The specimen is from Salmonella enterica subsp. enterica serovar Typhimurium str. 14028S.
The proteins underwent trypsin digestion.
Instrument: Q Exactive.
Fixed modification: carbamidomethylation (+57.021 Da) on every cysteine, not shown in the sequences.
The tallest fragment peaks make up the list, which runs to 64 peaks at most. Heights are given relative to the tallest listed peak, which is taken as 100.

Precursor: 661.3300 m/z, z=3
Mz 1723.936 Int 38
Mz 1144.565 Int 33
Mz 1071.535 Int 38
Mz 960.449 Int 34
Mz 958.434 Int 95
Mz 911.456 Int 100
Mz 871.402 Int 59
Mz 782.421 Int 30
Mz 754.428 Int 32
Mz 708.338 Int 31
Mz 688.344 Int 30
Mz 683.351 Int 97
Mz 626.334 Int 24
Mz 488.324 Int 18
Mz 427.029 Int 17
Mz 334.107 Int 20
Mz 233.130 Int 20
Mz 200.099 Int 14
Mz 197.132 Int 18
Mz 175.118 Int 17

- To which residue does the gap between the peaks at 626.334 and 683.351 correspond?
  The difference is 57.017, which corresponds to glycine (G), residue mass 57.021.

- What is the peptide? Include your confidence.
  RTAPEAGVELSYQNYQR
Probability correct: 99%

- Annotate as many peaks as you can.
  175.118 -> y1, 626.334 -> b6, 683.351 -> b7, 708.338 -> y5, 782.421 -> b8, 871.402 -> y6, 911.456 -> b9, 958.434 -> y7, 1071.535 -> y8

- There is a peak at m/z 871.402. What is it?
  The signal at m/z 871.402 is annotated y6: the last 6 residues (YQNYQR), charge 1+.

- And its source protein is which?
  Periplasmic protein (ydgA, A0A0F6B160, Salmonella typhimurium), residues 46 to 62 (other genes whose proteins hold it: 46).